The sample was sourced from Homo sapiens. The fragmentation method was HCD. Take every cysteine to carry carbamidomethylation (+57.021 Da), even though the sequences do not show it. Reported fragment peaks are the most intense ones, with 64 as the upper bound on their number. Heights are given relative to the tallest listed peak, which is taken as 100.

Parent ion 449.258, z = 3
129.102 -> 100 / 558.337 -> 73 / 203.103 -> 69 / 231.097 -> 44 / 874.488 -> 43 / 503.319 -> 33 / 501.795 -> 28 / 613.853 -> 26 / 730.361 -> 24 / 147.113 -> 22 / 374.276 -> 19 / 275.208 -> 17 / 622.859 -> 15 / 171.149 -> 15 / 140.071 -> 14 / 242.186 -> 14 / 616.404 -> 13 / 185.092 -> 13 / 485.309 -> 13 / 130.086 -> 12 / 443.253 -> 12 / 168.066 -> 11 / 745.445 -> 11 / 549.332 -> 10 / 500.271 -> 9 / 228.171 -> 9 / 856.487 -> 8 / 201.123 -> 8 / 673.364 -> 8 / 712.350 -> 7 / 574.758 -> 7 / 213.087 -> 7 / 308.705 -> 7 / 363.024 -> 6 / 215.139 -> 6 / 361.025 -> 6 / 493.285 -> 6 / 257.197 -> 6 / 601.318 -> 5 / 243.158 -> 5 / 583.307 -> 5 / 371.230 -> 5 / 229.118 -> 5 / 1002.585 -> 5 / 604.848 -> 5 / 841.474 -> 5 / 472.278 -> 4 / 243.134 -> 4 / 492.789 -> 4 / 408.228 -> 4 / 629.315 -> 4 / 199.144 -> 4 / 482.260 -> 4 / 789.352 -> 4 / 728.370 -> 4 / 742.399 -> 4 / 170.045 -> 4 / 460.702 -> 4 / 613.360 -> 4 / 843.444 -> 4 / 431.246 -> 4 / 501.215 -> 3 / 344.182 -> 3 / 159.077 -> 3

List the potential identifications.
- TELKEEIEVKK, probability 0.99

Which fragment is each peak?
147.113 = y1, 275.208 = y2, 374.276 = y3, 503.319 = y4, 616.404 = y5, 308.705 = y5^2, 745.445 = y6, 874.488 = y7, 1002.585 = y8, 501.795 = y8^2, 558.337 = y9^2, 622.859 = y10^2, 231.097 = b2, 344.182 = b3, 472.278 = b4, 601.318 = b5, 730.361 = b6, 843.444 = b7, 129.102 = y1-H2O, 130.086 = y1-NH3, 257.197 = y2-H2O, 485.309 = y4-H2O, 243.158 = y4-H2O^2, 492.789 = y8-H2O^2, 493.285 = y8-NH3^2, 549.332 = y9-H2O^2, 613.853 = y10-H2O^2, 213.087 = b2-H2O, 583.307 = b5-H2O, 712.350 = b6-H2O, 203.103 = a2, 443.253 = parent-H2O^3, 201.123 = internal EV-CO, 215.139 = internal EL-CO, 228.171 = internal VK, 229.118 = internal EV, 242.186 = internal LK, 243.134 = internal EL, 371.230 = internal ELK, 500.271 = internal ELKE, 501.215 = internal EEIE

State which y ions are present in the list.
y1, y2, y3, y4, y5, y6, y7, y8, y9 and y10.

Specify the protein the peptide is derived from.
Prefoldin subunit 4 (PFDN4, Q9NQP4), residues 34 to 44.